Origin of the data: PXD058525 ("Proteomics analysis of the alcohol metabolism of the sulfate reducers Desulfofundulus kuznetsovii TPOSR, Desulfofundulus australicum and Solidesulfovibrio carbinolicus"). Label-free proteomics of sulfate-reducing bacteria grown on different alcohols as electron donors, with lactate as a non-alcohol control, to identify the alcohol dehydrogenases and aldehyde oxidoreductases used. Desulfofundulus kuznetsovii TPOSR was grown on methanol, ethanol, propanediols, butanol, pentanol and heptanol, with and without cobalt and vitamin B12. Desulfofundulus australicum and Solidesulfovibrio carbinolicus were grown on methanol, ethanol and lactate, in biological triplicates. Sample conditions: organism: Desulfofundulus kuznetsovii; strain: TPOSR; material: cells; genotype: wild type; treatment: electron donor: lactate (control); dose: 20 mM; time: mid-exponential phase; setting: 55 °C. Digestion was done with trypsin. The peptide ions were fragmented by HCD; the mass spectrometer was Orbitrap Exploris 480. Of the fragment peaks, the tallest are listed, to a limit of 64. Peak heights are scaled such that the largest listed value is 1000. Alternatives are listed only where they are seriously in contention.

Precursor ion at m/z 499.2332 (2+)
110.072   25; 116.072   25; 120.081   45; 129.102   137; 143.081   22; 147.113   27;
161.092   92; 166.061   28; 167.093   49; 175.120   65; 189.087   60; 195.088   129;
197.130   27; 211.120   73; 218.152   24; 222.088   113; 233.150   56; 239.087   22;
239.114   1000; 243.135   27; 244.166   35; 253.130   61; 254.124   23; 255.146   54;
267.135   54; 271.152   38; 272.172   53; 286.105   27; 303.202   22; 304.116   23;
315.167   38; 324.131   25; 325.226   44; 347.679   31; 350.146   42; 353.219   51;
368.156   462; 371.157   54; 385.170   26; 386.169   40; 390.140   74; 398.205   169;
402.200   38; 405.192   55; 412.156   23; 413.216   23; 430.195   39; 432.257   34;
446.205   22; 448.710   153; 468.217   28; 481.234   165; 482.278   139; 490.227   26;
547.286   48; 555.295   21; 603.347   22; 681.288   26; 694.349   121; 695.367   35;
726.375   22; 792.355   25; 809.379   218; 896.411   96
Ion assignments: 147.113 [y(1)], 432.257 [y(3)], 547.286 [y(4)], 694.349 [y(5)], 347.679 [y(5)(2+)], 809.379 [y(6)], 405.192 [y(6)(2+)], 896.411 [y(7)], 448.710 [y(7)(2+)], 189.087 [b(2)], 304.116 [b(3)], 129.102 [y(1)-H2O], 792.355 [y(6)-NH3], 286.105 [b(3)-H2O], 161.092 [a(2)], 490.227 [prec-H2O(2+)], 120.081 [imm F]
Proposed sequence: TSDFDREK
Certainty: almost certain
PTMs: none
Formula: C41H64N12O17
Monoisotopic mass: 996.4512 Da
Precursor error: +0.6 ppm
Share of listed intensity explained: 25%
Order not fixed by the main ion series: R6-E7